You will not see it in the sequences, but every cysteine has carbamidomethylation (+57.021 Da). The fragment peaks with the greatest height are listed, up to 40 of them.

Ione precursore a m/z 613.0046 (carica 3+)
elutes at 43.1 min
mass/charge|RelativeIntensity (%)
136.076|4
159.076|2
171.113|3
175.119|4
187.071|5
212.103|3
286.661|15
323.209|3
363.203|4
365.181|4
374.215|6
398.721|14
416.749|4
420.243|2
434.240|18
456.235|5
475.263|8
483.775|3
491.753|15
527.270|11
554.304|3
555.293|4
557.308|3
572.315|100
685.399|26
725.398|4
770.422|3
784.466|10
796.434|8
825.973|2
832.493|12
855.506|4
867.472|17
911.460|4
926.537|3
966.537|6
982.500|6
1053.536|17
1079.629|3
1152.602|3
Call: ADPPKSFPAAAVLPTGAAR
Estimated confidence: 0.99
Lower-ranked matches: none
Precursor error: +1.4 ppm
Intensity explained: 74%
Precursor neutral mass: 1835.992 Da
Residues the ladder does not order: A1-D2, P3-A9, G16-A17
Fragment ions:
mz,ion
159.076,a2
171.113,internal-AV
175.119,y1
187.071,b2
286.661,y6(2+)
323.209,internal-PPK
363.203,internal-KSF
374.215,y4
456.235,b9(2+)
475.263,y5
491.753,b10(2+)
527.270,b11(2+)
554.304,y6-H2O
555.293,y6-NH3
557.308,internal-PPKSF
572.315,y6
685.399,y7
784.466,y8
796.434,b17(2+)
825.973,y17(2+)
855.506,y9
911.460,b9
926.537,y10
982.500,b10
1053.536,b11
1152.602,b12

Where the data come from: Sampled organism(s): Homo sapiens. Frag. method: HCD.